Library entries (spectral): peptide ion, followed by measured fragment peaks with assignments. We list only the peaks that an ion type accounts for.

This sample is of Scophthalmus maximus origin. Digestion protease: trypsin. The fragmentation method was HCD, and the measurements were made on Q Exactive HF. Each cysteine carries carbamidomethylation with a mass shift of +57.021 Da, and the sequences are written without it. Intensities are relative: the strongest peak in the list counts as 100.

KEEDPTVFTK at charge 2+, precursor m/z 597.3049
120.081: 17 "immonium F"
129.102: 100 "y1-H2O"
130.087: 14 "y1-NH3"
147.113: 25 "y1"
230.149: 7 "a2"
240.134: 19 "b2-H2O"
241.118: 5 "b2-NH3"
248.161: 25 "y2"
258.145: 8 "b2"
395.232: 20 "y3"
485.185: 5 "b4-NH3"
494.294: 5 "y4"
502.216: 26 "b4"
524.250: 5 "b9^2"
588.301: 13 "prec-H2O^2"
588.797: 30 "prec-NH3^2"
674.379: 4 "y6-H2O"
692.398: 56 "y6"
700.308: 7 "b6"
799.387: 20 "b7"
807.421: 10 "y7"
918.451: 5 "y8-H2O"
936.466: 33 "y8"
946.450: 17 "b8"
1047.495: 10 "b9"
1065.505: 39 "y9"
Confidence: firm

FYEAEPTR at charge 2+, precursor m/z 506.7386
120.081: 84 "immonium F"
136.076: 100 "immonium Y"
175.120: 11 "y1"
283.144: 63 "a2"
311.139: 11 "b2"
373.221: 23 "y3"
573.299: 40 "y5"
702.340: 86 "y6"
865.405: 25 "y7"
Confidence: firm